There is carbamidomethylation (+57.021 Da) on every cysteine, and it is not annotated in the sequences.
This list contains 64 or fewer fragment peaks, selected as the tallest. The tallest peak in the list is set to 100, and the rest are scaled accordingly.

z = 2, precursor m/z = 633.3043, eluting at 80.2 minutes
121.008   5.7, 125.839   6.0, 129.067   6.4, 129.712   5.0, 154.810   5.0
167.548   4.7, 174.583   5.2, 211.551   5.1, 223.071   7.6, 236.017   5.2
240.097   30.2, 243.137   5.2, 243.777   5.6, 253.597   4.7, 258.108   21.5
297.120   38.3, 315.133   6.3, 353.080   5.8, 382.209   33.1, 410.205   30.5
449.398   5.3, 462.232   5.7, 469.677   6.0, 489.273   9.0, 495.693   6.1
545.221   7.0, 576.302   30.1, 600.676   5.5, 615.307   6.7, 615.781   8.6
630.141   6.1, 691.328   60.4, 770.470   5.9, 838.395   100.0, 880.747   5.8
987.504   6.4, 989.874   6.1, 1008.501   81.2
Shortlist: {"EQGLFDSNK(succ)K": "70%", "EQGLFDSNKK(succ)": "30%"}
Too few site-determining ions to place the modification firmly.
Source protein: Protein FMP16, mitochondrial (FMP16, Q12497)
Position in protein: 44-53
Protein's organism: Saccharomyces cerevisiae
Measured neutral mass: 1264.594 Da
Fragment ions, assuming the first:
240.097  b2-18
258.108  b2
297.120  b3-18
315.133  b3
410.205  b4-18
489.273  y3
545.221  internal DSNK(succ)
576.302  y4
691.328  y5
838.395  y6
1008.501  y8

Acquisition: Origin (species): Saccharomyces cerevisiae. Recorded for this sample: material: mitochondria (mitoplasts); genotype: wild type; extract: anti-succinyllysine enrichment. Protein digestion was performed with trypsin. Instrument used: LTQ Orbitrap Elite. Fragmentation used: HCD.